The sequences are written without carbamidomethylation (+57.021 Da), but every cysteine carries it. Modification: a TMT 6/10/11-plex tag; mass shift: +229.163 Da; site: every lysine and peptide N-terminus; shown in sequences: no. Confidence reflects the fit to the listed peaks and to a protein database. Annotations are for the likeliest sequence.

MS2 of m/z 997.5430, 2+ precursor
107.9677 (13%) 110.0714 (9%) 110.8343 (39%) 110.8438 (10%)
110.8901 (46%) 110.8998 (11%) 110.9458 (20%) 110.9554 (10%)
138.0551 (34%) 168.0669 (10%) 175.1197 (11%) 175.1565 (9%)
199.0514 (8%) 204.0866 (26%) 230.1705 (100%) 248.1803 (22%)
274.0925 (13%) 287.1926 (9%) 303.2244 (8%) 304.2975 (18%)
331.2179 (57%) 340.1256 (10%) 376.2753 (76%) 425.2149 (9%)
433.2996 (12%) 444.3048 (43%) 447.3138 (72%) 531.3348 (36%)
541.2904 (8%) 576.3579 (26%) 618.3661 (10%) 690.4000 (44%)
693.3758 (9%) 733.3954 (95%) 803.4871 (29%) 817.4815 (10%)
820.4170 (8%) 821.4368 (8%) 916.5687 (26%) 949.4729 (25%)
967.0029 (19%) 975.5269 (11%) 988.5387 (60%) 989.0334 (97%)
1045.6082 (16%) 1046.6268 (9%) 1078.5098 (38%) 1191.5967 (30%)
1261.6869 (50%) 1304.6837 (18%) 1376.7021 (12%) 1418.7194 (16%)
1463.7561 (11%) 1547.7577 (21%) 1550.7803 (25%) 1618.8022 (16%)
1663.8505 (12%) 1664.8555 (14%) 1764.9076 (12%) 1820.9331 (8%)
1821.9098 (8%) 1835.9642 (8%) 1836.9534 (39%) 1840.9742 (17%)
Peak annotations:
376.28 → y1
447.31 → y2
576.36 → y3
690.40 → y4
803.49 → y5
916.57 → y6
1045.61 → y7
1261.69 → y9
1376.70 → y10
1463.76 → y11
1550.78 → y12
1663.85 → y13
331.22 → b1
444.30 → b2
531.33 → b3
618.37 → b4
733.40 → b5
820.42 → b6
949.47 → b7
1078.51 → b8
1191.60 → b9
1304.68 → b10
1418.72 → b11
1547.76 → b12
1618.80 → b13
303.22 → a1
988.54 → precursor-H2O²⁺
989.03 → precursor-NH3²⁺
230.17 → cleaved tag
1664.86 → y13 M+1
Best match: TLSSDSEELLNEAK, probability 99%
Elemental formula: C79[13C]8H146N18[15N]2O32
Calculated monoisotopic mass: 1993.0621 Da
Bond coverage: 13 of 13
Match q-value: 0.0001
Measured neutral mass: 1993.071 Da
Order not fixed by the main ion series: none

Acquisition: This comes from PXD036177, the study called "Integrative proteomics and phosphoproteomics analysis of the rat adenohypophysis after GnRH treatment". The sample under study is from Rattus norvegicus. The sample: material: adenohypophysis; multiplexed conditions: negative control and GnRH (gonadorelin) treated. The peptides come from proteins digested with trypsin. Fragment spectra were generated by HCD and measured on Q Exactive HF.